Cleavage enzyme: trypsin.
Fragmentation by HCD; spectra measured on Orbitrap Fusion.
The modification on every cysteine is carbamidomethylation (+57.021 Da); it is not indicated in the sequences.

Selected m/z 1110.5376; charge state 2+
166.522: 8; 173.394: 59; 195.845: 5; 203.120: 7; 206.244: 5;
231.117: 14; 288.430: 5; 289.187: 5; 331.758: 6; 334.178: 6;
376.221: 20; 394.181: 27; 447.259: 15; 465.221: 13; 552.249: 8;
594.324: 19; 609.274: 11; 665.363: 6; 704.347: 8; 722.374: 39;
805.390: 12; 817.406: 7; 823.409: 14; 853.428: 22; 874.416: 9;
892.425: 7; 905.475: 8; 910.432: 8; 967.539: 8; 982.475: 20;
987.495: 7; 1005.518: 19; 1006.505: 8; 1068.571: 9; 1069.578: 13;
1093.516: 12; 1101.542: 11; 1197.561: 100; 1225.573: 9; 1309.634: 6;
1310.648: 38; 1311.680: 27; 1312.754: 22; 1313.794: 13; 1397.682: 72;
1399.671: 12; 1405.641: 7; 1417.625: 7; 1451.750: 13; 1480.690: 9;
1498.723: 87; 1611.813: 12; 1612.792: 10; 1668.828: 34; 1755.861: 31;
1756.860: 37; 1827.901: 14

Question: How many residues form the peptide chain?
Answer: It contains 22 residues.

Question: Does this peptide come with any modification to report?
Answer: No, there is none to report.

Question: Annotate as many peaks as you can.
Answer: a(2) at 203.120, b(2) at 231.117, y(3) at 289.187, int. VYA at 334.178, y(4) at 376.221, b(3) at 394.181, y(5) at 447.259, b(4) at 465.221, b(5) at 552.249, y(6) at 594.324, b(6) at 609.274, y(7) at 665.363, b(7)-H2O at 704.347, y(8) at 722.374, b(8)-H2O at 805.390, b(8) at 823.409, y(9) at 853.428, b(9)-H2O at 892.425, b(9) at 910.432, y(10) at 982.475, b(10)-H2O at 1005.518, y(11)-NH3 at 1093.516, precursor-H2O²⁺ at 1101.542, y(12) at 1197.561, y(13) at 1310.648, y(14) at 1397.682, b(14)-H2O at 1480.690, y(15) at 1498.723, y(16) at 1611.813, y(17) at 1668.828, y(18) at 1755.861, y(18) iso1 at 1756.860

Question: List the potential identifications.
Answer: MVYASGLTSLSQEMGAFASAAK (prob. 99%)

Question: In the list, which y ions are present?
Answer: y3, y4, y5, y6, y7, y8, y9, y10, y12, y13, y14, y15, y16, y17 and y18.